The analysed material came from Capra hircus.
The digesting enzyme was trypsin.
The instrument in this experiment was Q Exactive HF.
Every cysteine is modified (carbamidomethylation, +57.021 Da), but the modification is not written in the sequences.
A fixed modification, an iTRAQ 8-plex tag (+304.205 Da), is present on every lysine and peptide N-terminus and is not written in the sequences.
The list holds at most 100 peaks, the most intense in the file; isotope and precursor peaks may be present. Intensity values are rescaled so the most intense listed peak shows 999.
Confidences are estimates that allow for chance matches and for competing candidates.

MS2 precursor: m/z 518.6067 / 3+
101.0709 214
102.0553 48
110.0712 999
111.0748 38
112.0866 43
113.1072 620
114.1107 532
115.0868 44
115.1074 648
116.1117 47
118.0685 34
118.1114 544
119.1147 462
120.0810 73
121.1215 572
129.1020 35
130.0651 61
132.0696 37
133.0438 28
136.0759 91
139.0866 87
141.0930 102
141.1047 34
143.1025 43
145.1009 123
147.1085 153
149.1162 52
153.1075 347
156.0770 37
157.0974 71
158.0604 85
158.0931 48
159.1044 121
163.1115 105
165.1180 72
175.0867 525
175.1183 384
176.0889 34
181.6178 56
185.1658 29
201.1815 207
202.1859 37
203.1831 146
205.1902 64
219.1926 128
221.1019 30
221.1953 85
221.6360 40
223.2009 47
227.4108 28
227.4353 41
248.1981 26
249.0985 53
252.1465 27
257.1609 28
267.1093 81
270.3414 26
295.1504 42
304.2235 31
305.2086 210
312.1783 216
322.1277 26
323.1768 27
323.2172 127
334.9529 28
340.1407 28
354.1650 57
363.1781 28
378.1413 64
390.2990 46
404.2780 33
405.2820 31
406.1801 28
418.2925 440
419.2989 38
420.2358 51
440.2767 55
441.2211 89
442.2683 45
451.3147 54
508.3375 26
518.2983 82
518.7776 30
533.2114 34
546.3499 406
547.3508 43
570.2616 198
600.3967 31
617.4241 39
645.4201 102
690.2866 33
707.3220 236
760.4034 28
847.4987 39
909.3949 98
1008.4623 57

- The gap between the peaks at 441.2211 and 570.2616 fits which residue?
  The interval measures 129.0405 and matches glutamate (E), residue mass 129.0426.

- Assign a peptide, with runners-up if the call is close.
  IQVW(+15.99)HEEHR (good)

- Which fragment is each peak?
  110.0712 (immonium H) | 115.1074 (tag reporter) | 113.1072 (tag reporter) | 121.1215 (tag reporter) | 118.1114 (tag reporter) | 114.1107 (tag reporter) | 119.1147 (tag reporter) | 418.2925 (b1) | 546.3499 (b2) | 175.1183 (y1) | 707.3220 (y5) | 312.1783 (y2) | 101.0709 (immonium Q) | 570.2616 (y4) | 645.4201 (b3) | 909.3949 (y6) | 441.2211 (y3) | 267.1093 (int HE) | 1008.4623 (y7) | 354.1650 (y5^2) | 249.0985 (int HE-H2O) | 102.0553 (immonium E) | 158.0931 (y1-NH3) | 116.1117 (tag reporter) | 390.2990 (a1) | 112.0866 (immonium R-NH3) | 547.3508 (b2 M+1) | 295.1504 (y2-NH3) | 617.4241 (a3) | 847.4987 (b4) | 111.0748 (immonium H M+1) | 419.2989 (b1 M+1) | 533.2114 (int HEEH) | 690.2866 (y5-NH3) | 340.1407 (int W(+15.99)H)

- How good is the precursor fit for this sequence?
  Referenced to the computed m/z of 518.6091, the error is -4.5 ppm.